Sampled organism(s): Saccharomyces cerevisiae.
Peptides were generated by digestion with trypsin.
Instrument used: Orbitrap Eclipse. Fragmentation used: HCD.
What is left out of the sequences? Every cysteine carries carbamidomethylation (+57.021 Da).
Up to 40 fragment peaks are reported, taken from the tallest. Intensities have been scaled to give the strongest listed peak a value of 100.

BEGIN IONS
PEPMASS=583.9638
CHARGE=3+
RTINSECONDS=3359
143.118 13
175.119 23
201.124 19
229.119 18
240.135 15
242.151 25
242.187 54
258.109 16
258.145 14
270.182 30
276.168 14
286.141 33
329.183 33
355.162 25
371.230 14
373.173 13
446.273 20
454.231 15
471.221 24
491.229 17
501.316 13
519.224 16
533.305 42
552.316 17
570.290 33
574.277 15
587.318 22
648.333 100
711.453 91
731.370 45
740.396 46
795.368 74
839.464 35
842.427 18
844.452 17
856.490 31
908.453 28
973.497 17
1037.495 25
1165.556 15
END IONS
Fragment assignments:
* 143.12 = K(ac) immonium
* 175.12 = y1
* 201.12 = a2
* 229.12 = b2
* 258.11 = int. QE
* 258.15 = a3
* 276.17 = y2
* 286.14 = b3
* 355.16 = int. DSK[Acetyl]-H2O
* 373.17 = int. DSK[Acetyl]
* 446.27 = y3
* 533.31 = y4
* 574.28 = y9-H2O²⁺
* 648.33 = y5
* 731.37 = y6-CH4SO
* 795.37 = y6
* 842.43 = b8
* 844.45 = y7-CH4SO
* 908.45 = y7
* 973.50 = y8-CH4SO
* 1037.50 = y8
* 1165.56 = y9
Likeliest peptide: LDGLSVQELM[Oxidation]DSK[Acetyl]TR (confident)
Modified residues: oxidation on M10 and acetylation on K13
Chemical formula: C72H124N20O28S
Monoisotopic mass: 1748.8615 Da
Backbone bonds with an ion: 11 of 14
Protein: Inosine-5'-monophosphate dehydrogenase 3 (IMD3, P50095)
Protein positions: 20-34
Species: Saccharomyces cerevisiae
Precursor neutral mass: 1748.870 Da
Order not shown by the fragments: L1-D2, L4-V6